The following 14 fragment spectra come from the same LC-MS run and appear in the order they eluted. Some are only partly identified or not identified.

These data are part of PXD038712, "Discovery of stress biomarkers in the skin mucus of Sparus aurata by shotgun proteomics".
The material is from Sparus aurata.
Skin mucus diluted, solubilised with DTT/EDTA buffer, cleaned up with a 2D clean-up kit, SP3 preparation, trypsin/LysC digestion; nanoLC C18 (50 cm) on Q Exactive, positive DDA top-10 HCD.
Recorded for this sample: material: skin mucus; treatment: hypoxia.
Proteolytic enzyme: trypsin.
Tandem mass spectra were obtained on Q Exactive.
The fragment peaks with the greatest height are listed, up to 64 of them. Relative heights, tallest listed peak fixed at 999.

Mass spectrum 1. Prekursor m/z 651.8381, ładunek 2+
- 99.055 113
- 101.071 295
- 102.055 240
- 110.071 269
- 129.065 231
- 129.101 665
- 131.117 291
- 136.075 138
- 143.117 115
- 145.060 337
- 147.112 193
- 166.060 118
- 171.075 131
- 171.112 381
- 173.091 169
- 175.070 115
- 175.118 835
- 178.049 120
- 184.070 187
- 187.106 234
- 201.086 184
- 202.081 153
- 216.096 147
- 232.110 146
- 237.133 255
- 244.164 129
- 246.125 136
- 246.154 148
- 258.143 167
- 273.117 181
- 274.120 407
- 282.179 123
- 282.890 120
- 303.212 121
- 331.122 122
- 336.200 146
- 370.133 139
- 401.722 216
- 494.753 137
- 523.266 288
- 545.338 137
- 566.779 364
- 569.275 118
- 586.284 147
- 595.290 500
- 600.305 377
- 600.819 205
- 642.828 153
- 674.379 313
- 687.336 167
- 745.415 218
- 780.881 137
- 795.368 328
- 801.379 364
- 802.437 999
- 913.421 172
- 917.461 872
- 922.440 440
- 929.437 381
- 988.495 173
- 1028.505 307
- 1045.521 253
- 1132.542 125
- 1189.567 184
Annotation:
- y7, 802.437
- y8, 917.461
- y1, 175.118
- y12++, 595.290
- b2, 171.112
- y11++, 566.779
- internal GS, 145.060
- y5, 674.379
- internal GA-CO, 101.071
- y10++, 523.266
- y10, 1045.521
- imm(E), 102.055
- internal GA, 129.065
- y6, 745.415
- y7++, 401.722
- internal GSG-H2O, 184.070
- y12, 1189.567
- internal AE, 201.086
- internal GSGA, 273.117
- y9, 988.495
- internal AE-CO, 173.091
- b3, 258.143
- internal GSG, 202.081
- precursor-H2O++, 642.828
- y12-H2O++, 586.284
- internal SGA, 216.096
- y9++, 494.753
- y4, 545.338
- y11, 1132.542
- internal SGAD, 331.122
- y2, 303.212
- a2, 143.117
Interpretation: LGSGADGAEEIKR
ID confidence: confident
Bond coverage: 11 of 12
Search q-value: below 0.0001
Taxon: Sparus aurata
Another precursor seems to contribute: LC[Carbamidomethyl]VQNSPQEAR, 2+, precursor 651.32. Ions: y2 246.154, b2 274.120, y5 600.305, y6 687.336, y7 801.379, y8 929.437, y9 1028.505

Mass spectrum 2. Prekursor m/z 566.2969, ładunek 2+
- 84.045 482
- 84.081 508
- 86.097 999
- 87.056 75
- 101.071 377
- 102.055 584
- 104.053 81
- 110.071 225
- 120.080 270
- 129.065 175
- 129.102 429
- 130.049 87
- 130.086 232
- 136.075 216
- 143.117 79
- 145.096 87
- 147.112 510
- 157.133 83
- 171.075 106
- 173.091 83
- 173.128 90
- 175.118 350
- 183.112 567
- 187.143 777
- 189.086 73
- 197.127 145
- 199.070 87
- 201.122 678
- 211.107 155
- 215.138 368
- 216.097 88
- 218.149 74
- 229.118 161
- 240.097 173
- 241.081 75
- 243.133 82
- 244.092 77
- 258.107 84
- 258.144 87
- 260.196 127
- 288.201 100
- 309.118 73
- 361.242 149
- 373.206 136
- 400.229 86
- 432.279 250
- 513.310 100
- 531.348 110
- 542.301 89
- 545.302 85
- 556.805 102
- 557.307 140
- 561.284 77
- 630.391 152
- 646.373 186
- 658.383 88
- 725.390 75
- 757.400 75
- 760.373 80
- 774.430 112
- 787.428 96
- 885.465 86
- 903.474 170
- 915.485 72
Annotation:
- imm(L/I), 86.097
- a2, 201.122
- a1, 102.055
- y1, 147.112
- imm(K-NH3), 84.081
- imm(E-H2O), 84.045
- y1-H2O, 129.102
- imm(Q), 101.071
- y4, 432.279
- y1-NH3, 130.086
- y6, 646.373
- y8, 903.474
- b2, 229.118
- b2-H2O, 211.107
- y3, 361.242
- y2, 260.196
- y7, 774.430
- y5, 531.348
- y8-H2O, 885.465
- y7-NH3, 757.400
Interpretation: EVEQDVATLK
ID confidence: confident
Bond coverage: 8 of 9
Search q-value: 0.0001
Taxon: Sparus aurata

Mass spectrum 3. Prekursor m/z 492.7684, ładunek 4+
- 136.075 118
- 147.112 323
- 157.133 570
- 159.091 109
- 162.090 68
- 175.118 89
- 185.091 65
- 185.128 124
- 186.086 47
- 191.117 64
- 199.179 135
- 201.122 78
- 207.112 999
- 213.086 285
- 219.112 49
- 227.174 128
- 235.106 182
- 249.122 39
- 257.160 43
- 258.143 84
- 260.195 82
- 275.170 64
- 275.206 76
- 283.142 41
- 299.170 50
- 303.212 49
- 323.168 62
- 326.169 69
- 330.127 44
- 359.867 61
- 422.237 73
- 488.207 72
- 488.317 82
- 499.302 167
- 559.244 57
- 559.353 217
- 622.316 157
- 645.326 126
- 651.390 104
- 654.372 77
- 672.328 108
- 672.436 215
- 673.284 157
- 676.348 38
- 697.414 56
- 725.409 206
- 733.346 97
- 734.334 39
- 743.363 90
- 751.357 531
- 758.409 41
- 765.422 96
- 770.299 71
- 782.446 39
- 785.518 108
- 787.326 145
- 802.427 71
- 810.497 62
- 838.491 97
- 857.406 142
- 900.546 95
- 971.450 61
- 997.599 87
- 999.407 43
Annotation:
- a2, 157.133
- y1, 147.112
- y5, 559.353
- y6, 672.436
- y9++, 499.302
- b8, 857.406
- b2, 185.128
- b6, 672.328
- y7, 785.518
- y8, 900.546
- b7, 743.363
- y9, 997.599
- y4, 488.317
- y2, 275.206
- internal SRED, 488.207
- internal PDI, 326.169
- b9, 971.450
- internal LAN, 299.170
Interpretation: AISREDANNPDILANVKK
ID confidence: confident
Bond coverage: 12 of 17
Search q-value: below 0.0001
Taxon: Sparus aurata

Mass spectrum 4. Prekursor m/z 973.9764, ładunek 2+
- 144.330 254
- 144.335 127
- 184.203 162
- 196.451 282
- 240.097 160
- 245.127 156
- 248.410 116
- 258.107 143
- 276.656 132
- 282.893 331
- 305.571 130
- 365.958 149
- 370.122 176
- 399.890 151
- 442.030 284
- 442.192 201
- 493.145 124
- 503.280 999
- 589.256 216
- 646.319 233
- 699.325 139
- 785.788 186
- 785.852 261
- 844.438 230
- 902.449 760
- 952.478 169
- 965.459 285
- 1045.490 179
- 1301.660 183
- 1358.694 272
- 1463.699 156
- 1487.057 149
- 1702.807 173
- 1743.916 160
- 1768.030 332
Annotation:
- y5, 503.280
- y9, 902.449
- precursor-NH3++, 965.459
- y14, 1358.694
- b5, 589.256
- internal PTQD, 442.192
- y13, 1301.660
- b10, 1045.490
- y17, 1702.807
- b2, 245.127
Interpretation: FPTQDGSLQAPSSQPASTK
ID confidence: fairly confident
Bond coverage: 5 of 18
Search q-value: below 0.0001
Taxon: Sparus aurata

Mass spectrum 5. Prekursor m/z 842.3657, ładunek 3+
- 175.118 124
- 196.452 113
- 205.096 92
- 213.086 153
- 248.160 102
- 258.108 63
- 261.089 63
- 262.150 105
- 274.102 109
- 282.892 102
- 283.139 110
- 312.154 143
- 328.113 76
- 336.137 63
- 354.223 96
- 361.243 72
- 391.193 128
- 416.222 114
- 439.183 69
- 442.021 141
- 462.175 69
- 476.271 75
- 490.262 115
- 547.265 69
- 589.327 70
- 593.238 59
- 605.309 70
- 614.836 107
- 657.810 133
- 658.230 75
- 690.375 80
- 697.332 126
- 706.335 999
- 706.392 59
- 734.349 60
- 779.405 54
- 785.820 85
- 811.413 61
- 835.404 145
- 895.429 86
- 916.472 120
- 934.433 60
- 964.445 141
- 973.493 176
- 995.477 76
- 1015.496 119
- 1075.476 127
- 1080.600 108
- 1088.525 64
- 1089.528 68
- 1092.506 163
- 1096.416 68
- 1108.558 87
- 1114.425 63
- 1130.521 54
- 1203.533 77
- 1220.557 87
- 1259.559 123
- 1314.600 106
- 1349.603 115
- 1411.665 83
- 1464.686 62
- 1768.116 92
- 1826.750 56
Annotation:
- y13++, 706.335
- y9, 973.493
- y12++, 657.810
- y3, 391.193
- y13-H2O++, 697.332
- y1, 175.118
- y8, 916.472
- y4, 490.262
- internal PGQ, 283.139
- b3, 274.102
- y13, 1411.665
- y6, 690.375
- internal DPD, 328.113
- b7, 658.230
- y5, 589.327
- internal PPED, 439.183
- y10 iso1, 1089.528
- b12-H2O, 1096.416
- y10, 1088.525
- b12, 1114.425
- y18++, 934.433
Interpretation: SADPDDGPGQSSPPEDGPETVVSER
ID confidence: confident
Bond coverage: 12 of 24
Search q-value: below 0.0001
Taxon: Sparus aurata
Another precursor seems to contribute: FGMEQQETEEDITK, 2+, precursor 842.87. Ions: b2 205.096, y2 248.160, b3 336.137, y3 361.243, y4 476.271, b5 593.238, y5 605.309, y6 734.349, y7 835.404, y8 964.445, y9 1092.506, y10 1220.557, y11 1349.603

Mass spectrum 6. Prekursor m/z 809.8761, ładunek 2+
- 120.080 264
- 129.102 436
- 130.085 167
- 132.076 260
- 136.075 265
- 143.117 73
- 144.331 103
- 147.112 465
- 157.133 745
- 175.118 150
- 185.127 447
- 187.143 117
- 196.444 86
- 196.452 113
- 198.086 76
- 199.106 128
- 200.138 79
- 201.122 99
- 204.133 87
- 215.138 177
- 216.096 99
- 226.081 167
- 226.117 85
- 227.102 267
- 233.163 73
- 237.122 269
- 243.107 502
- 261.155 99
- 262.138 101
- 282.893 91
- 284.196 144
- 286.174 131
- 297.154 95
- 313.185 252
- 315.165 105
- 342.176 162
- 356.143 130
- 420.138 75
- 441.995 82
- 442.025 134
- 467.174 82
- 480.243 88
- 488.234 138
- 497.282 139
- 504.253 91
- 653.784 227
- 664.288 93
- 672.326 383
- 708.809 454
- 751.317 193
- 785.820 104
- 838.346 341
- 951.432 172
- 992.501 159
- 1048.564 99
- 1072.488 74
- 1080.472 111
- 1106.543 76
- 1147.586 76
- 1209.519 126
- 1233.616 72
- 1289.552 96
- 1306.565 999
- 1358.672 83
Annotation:
- y11, 1306.565
- a2, 157.133
- y1, 147.112
- y12-H2O++, 708.809
- b2, 185.127
- y1-H2O, 129.102
- y7, 838.346
- internal PE, 227.102
- b3, 313.185
- y11++, 653.784
- y6, 751.317
- y8, 951.432
- y1-NH3, 130.085
- internal PEE, 356.143
- internal PE-CO, 199.106
- y10, 1209.519
- y9, 1080.472
- internal LS, 201.122
- y2, 261.155
- y11-NH3, 1289.552
- y5, 664.288
- y4, 504.253
- internal QP, 226.117
Interpretation: AIQPEELSSC[Carbamidomethyl]GWNK
ID confidence: fairly confident
Bond coverage: 11 of 13
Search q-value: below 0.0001
Taxon: Sparus aurata

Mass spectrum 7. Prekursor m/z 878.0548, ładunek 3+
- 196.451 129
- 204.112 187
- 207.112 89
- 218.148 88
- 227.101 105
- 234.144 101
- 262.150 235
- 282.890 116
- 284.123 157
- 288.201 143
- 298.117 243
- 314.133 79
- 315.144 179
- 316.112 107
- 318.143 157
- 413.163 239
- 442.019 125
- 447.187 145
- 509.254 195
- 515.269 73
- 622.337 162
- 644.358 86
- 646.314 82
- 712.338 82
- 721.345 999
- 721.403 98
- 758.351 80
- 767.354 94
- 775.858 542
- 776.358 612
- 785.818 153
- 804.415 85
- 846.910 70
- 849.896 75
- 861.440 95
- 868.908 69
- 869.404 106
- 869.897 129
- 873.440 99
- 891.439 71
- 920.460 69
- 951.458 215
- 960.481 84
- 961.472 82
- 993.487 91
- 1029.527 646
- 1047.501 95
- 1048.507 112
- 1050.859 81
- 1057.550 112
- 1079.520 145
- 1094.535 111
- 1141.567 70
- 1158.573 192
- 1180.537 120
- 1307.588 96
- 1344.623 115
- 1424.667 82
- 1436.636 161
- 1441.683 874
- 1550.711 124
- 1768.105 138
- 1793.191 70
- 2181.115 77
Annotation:
- y15++ iso1, 776.358
- y15++, 775.858
- y9, 951.458
- y5, 509.254
- y6, 622.337
- y14-NH3, 1436.636
- y10, 1079.520
- y15, 1550.711
- y2, 234.144
- y7, 721.403
Interpretation: GSQDGGSTSSAFPGSTEQDDVLSSTSK
ID confidence: fairly confident
Bond coverage: 7 of 26
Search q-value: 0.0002
Taxon: Sparus aurata
Another precursor seems to contribute: WQPGEEPAGSIVQDSR, 2+, precursor 878.42. Ions: y2 262.150, b2 315.144, y7 804.415, y8 861.440, y10 1029.527, y11 1158.573, y14 1441.683

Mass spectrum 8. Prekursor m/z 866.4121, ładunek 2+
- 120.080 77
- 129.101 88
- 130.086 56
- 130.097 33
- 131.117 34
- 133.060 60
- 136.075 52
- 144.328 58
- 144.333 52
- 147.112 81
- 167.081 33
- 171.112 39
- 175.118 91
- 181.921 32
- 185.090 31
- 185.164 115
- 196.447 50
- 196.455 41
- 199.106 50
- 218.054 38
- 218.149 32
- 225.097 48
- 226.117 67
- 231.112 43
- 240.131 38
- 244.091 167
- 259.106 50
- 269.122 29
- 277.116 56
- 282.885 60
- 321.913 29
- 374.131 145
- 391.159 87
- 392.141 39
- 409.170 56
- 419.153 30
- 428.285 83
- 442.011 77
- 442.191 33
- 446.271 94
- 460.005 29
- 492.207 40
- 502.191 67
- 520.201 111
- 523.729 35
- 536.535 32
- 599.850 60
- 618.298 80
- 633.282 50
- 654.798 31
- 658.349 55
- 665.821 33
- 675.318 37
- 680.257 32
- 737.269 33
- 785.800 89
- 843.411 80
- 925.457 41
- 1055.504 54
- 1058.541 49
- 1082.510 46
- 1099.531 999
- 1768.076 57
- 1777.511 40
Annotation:
- y10, 1099.531
- internal DQ, 244.091
- b3-H2O, 374.131
- b4, 520.201
- y4, 446.271
- y1, 175.118
- internal FDQ, 391.159
- imm(F), 120.080
- b4-H2O, 502.191
- b2, 277.116
- y6, 658.349
- b5, 633.282
- b2-H2O, 259.106
- internal TP, 199.106
- y10-NH3, 1082.510
- a4, 492.207
- internal VA, 171.112
- b3, 392.141
- internal PENT, 442.191
Interpretation: EFDQIPENTPDVATR
ID confidence: confident
Bond coverage: 7 of 14
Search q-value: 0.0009
Taxon: Sparus aurata

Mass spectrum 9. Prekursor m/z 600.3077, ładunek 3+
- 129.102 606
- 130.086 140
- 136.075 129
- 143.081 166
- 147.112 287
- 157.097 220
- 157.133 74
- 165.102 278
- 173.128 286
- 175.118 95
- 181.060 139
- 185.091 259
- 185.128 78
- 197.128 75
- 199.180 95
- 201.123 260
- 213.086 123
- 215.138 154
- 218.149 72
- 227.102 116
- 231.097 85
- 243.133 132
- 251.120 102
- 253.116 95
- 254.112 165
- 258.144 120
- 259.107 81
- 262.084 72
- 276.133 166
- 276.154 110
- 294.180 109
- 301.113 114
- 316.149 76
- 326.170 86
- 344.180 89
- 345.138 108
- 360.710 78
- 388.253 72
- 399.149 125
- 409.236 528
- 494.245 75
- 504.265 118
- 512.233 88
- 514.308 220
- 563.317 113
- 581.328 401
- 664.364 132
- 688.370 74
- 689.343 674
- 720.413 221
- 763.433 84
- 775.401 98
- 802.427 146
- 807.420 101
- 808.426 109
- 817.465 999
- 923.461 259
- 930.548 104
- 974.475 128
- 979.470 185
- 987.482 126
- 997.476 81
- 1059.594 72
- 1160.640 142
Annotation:
- y6, 689.343
- y1-H2O, 129.102
- b5-H2O, 581.328
- y1, 147.112
- b9-H2O, 979.470
- y7, 802.427
- y1-NH3, 130.086
- y9, 974.475
- internal PEGD, 399.149
- y2-H2O, 258.144
- y4, 504.265
- internal GQD, 301.113
- y2, 276.154
- b7-H2O, 807.420
- internal PEGDL, 512.233
- b9, 997.476
Interpretation: EDLKLPEGDLGQDIEK
ID confidence: fairly confident
Bond coverage: 6 of 15
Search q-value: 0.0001
Taxon: Sparus aurata

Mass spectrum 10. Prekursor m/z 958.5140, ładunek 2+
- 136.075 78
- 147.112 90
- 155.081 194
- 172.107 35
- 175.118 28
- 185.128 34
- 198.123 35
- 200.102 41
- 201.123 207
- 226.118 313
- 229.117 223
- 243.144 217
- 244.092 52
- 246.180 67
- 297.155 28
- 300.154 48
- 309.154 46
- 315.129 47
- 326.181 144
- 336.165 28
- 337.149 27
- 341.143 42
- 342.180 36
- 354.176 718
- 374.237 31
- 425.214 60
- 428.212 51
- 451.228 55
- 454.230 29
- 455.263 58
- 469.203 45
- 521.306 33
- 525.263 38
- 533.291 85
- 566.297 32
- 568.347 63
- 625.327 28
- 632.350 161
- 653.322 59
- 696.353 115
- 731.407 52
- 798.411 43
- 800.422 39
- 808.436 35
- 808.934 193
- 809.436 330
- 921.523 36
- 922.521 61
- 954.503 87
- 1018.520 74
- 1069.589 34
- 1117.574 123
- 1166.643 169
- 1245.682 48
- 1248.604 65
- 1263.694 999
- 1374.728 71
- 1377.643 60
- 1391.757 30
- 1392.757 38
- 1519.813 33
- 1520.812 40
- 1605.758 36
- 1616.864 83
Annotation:
- y11, 1263.694
- internal PGAQ, 354.176
- y7, 809.436
- internal QP, 226.118
- b2, 229.117
- a2, 201.123
- internal PG, 155.081
- y15++, 808.934
- y10, 1166.643
- y11++, 632.350
- y6, 696.353
- y1, 147.112
- y5, 533.291
- y15, 1616.864
- imm(Y), 136.075
- y12-NH3, 1374.728
- y2, 246.180
- internal PPFLL, 568.347
- y8, 922.521
- b7, 653.322
- internal PPFL, 455.263
- internal PGAQP, 451.228
- internal PPFLLY, 731.407
- y11-H2O, 1245.682
- b3, 300.154
- internal AQ, 200.102
- y14 iso1, 1520.812
- y15-NH3++, 800.422
- b6, 525.263
- y12 iso1, 1392.757
- internal PPF, 342.180
- internal AQ-CO, 172.107
- internal QP-CO, 198.123
- y9, 1069.589
- y14, 1519.813
- y12, 1391.757
- b5, 454.230
- internal AQP, 297.155
- a7, 625.327
Interpretation: DLAPGAQPPFLLYGTEVK
ID confidence: confident
Bond coverage: 14 of 17
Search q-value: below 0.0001
Taxon: Sparus aurata
Another precursor seems to contribute: IAQDLEMYGVNYFNIK, 2+, precursor 959.47. Ions: b2 185.128, y3 374.237, b4 428.212, y4 521.306, y6 798.411, y8 954.503, y10 1248.604, y11 1377.643, y13 1605.758

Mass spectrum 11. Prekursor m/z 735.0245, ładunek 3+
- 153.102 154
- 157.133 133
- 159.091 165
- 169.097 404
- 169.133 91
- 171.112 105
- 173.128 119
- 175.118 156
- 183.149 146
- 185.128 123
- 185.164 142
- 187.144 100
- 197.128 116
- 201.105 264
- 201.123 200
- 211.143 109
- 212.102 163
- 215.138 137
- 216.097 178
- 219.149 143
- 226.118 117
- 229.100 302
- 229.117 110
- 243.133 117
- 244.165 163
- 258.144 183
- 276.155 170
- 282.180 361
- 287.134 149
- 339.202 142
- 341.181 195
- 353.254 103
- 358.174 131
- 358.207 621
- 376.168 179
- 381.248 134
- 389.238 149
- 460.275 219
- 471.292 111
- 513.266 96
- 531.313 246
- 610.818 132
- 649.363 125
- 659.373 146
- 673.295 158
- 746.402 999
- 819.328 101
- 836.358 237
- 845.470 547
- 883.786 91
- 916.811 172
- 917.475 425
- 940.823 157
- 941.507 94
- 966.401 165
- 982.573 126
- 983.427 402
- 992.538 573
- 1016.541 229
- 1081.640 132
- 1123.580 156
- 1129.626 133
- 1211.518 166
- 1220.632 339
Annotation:
- y7, 746.402
- y9, 992.538
- y8, 845.470
- b8, 983.427
- y11, 1220.632
- internal PM, 229.100
- internal PM-CO, 201.105
- y5, 531.313
- b7, 836.358
- y4, 460.275
- internal VE-CO, 201.123
- y2-H2O, 258.144
- internal FPM, 376.168
- internal SQ, 216.097
- y2, 276.155
- b10, 1211.518
- b8-NH3, 966.401
- b6, 673.295
- y10, 1123.580
- b2-H2O, 153.102
- internal SQA, 287.134
- y3, 389.238
- y6, 659.373
- internal LE-CO, 215.138
- internal AL-CO, 157.133
- y11++, 610.818
- internal SQAA, 358.174
- internal AL, 185.128
- internal LE, 243.133
- internal VE, 229.117
- b2, 171.112
- b7-NH3, 819.328
- b5, 513.266
Interpretation: LGVENC[Carbamidomethyl]YFPMFVSQAALEK
ID confidence: confident
Bond coverage: 14 of 18
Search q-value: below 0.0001
Taxon: Sparus aurata

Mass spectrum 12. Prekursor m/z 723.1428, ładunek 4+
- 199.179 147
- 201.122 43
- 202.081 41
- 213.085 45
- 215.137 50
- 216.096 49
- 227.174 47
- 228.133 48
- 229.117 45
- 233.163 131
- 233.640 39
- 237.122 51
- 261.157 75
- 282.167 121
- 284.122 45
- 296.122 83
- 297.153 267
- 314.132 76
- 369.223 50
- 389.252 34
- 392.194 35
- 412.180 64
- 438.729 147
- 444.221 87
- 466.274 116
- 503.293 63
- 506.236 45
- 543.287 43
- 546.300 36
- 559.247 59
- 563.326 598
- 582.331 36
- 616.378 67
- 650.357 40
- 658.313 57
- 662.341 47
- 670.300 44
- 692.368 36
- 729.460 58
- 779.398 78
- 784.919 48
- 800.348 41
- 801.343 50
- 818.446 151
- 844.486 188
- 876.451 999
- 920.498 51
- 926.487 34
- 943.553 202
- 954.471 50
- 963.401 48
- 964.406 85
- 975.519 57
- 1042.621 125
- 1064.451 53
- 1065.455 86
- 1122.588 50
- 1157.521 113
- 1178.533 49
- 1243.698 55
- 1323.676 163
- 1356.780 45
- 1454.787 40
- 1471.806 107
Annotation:
- y8, 876.451
- y5, 563.326
- internal PAQ, 297.153
- b9, 943.553
- b8, 844.486
- y8++, 438.729
- internal II-CO, 199.179
- internal FI-CO, 233.163
- b10, 1042.621
- y5++, 282.167
- y4, 466.274
- b14, 1471.806
- internal PAQF, 444.221
- internal PSE-H2O, 296.122
- y7, 779.398
- internal PSE, 314.132
- internal FI, 261.157
- b6, 616.378
- internal DPAQ, 412.180
- b5, 503.293
- b7, 729.460
- y9, 975.519
- b12, 1243.698
- y3, 369.223
- y10, 1122.588
- internal NI, 228.133
- internal II, 227.174
- internal DPA, 284.122
- b13, 1356.780
- internal DP, 213.085
- internal ID, 229.117
- internal PAQFV, 543.287
- internal ID-CO, 201.122
- internal SN, 202.081
- b14-NH3, 1454.787
- y4++, 233.640
- y5-NH3, 546.300
- y6, 692.368
- b3, 389.252
Interpretation: KFIGGIIDVVSNIDPAQFVPSEPPPPR
ID confidence: confident
Bond coverage: 18 of 26
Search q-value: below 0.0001
Taxon: Sparus aurata

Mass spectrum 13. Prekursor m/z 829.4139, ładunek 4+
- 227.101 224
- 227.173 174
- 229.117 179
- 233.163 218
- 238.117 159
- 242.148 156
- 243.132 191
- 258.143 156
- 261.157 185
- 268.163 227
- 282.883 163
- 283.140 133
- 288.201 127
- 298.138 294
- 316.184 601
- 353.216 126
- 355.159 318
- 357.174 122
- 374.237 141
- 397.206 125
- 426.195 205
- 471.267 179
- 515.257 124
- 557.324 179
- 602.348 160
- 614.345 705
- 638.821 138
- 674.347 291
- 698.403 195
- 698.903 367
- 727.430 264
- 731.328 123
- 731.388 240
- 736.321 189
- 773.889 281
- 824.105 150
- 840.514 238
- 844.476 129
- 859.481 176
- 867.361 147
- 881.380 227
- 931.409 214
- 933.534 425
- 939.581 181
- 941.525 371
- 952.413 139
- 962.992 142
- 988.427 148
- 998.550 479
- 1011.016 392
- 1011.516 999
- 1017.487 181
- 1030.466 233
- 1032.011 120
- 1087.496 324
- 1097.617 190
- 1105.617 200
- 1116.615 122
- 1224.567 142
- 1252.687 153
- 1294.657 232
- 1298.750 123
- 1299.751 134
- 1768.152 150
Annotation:
- y9, 998.550
- y8, 941.525
- y6, 731.388
- y10, 1097.617
- y8++, 471.267
- y5, 602.348
- y2-NH3, 258.143
- y3, 374.237
- y7, 844.476
- b5-H2O, 515.257
Interpretation: GFQSILGGEYDALPEQAFYMVGPIEEVVQK
ID confidence: tentative

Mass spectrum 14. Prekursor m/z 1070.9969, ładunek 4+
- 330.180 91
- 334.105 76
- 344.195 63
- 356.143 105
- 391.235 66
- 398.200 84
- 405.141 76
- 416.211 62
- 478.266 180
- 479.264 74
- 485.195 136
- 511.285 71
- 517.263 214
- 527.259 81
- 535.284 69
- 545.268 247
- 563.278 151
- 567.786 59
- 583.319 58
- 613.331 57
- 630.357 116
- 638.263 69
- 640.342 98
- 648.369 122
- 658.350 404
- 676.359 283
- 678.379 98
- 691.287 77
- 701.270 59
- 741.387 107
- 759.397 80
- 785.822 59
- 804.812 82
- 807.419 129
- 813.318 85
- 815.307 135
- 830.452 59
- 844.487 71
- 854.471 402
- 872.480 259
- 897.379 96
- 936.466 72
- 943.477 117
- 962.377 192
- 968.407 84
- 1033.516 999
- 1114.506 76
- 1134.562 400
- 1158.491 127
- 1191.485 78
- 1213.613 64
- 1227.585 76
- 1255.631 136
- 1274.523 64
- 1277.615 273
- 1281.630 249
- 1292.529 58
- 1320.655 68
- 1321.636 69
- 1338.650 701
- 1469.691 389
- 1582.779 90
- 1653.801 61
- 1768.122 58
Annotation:
- y9, 1033.516
- y12, 1338.650
- b7-H2O, 658.350
- b9-H2O, 854.471
- y10, 1134.562
- y13, 1469.691
- b7, 676.359
- b9, 872.480
- y11, 1281.630
- b6-H2O, 545.268
- y9++, 517.263
- y4, 478.266
- b6, 563.278
- internal PGQSD, 485.195
- y7, 807.419
- a7, 648.369
- internal PEE, 356.143
- y6, 678.379
- y14, 1582.779
- internal DSMA, 405.141
- internal MDS, 334.105
- y8, 936.466
- a9, 844.487
- y12-NH3, 1321.636
- a6, 535.284
- y3, 391.235
- b3-H2O, 344.195
- y15, 1653.801
- y10++, 567.786
Interpretation: FLTGGSIPVPGQSDSENFTQTMDSMAIMGFTPEESLSMLK
ID confidence: fairly confident
Bond coverage: 15 of 39
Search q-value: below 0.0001
Taxon: Sparus aurata